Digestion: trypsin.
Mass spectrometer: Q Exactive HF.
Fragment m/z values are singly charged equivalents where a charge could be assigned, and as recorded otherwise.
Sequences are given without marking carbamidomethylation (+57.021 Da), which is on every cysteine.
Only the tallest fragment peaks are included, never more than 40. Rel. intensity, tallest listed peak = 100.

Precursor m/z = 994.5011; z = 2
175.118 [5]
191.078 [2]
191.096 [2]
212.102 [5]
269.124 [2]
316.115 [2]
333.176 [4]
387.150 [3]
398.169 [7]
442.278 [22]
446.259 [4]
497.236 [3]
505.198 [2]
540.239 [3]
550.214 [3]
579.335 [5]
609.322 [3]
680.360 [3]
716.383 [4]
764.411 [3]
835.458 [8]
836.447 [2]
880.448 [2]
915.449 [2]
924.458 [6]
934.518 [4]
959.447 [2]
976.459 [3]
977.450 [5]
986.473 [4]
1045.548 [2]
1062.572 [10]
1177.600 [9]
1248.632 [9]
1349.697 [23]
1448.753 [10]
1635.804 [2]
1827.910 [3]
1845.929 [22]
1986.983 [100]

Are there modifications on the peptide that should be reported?
Nope.

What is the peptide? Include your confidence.
AAPNGEVTADQVANAHPAVR 0.99

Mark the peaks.
175.12: y1
212.10: internal PN
269.12: internal PNG
442.28: y4
497.24: internal PNGEV
540.24: b6
579.34: y5
764.41: y7
835.46: y8
934.52: y9
1045.55: y10-NH3
1062.57: y10
1177.60: y11
1248.63: y12
1349.70: y13
1448.75: y14
1827.91: y18-H2O
1845.93: y18